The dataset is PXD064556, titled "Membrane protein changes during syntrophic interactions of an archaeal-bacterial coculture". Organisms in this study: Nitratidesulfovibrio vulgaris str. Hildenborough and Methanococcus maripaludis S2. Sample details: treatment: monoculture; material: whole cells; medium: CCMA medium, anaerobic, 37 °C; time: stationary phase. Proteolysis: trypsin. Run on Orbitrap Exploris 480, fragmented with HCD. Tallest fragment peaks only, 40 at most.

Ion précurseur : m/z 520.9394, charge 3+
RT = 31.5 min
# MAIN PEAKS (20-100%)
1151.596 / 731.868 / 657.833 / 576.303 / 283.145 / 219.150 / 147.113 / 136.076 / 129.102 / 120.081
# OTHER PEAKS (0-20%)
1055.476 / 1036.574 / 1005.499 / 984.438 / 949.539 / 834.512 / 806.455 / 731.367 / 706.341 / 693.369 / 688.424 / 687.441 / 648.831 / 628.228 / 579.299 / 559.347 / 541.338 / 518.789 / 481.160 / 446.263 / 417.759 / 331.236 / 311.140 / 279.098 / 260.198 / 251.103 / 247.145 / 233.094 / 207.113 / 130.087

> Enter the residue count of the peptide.
Residues: 13.

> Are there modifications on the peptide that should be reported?
No reportable modification.

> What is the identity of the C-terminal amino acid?
Lysine, written K.

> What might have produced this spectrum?
1) VFYDSDFKLDALK [0.99]

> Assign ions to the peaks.
* 120.081 = Imm-F
* 129.102 = y1-H2O
* 130.087 = y1-NH3
* 136.076 = Imm-Y
* 147.113 = y1
* 219.150 = a2
* 247.145 = b2
* 251.103 = int. YD-CO
* 260.198 = y2
* 279.098 = int. YD
* 283.145 = int. FY-CO
* 311.140 = int. FY
* 331.236 = y3
* 417.759 = y7^2
* 446.263 = y4
* 481.160 = int. YDSD
* 518.789 = y9^2
* 541.338 = y5-H2O
* 559.347 = y5
* 576.303 = y10^2
* 648.831 = y11-H2O^2
* 657.833 = y11^2
* 687.441 = y6
* 731.367 = y12^2
* 731.868 = y12^2 13C
* 834.512 = y7
* 949.539 = y8
* 1036.574 = y9
* 1151.596 = y10